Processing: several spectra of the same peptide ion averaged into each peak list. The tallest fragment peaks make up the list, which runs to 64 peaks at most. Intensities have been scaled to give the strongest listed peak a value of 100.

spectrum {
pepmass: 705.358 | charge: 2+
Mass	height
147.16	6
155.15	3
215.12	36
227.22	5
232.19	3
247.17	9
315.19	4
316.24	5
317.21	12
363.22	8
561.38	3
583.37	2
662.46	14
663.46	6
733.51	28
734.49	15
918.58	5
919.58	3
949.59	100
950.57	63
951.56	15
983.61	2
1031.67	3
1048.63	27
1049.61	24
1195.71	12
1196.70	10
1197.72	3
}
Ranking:
1) DVFVSEAC[+57.0215]LLTR: 90%
Mods: carbamidomethylation on C8 | Molecular formula: C61H100N16O20S | Backbone bonds with an ion: 5 of 11 | Residues the ladder does not order: D1-V2, S5-E6, C8-R12
Fragment ions:
y5 662.46
y6 +A 733.51
y8 +SE 949.59
y9 +V 1048.63
y10 +F 1195.71
b2 +DV 215.12
y9-NH3 1031.67
y5 iso1 663.46
y6 iso1 734.49
y8 iso1 950.57
y10 iso1 1196.70

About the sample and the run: The origin of the sample is Zea mays. Fragmentation was carried out by HCD. MS2 resolution: low (0.5 m/z tolerance).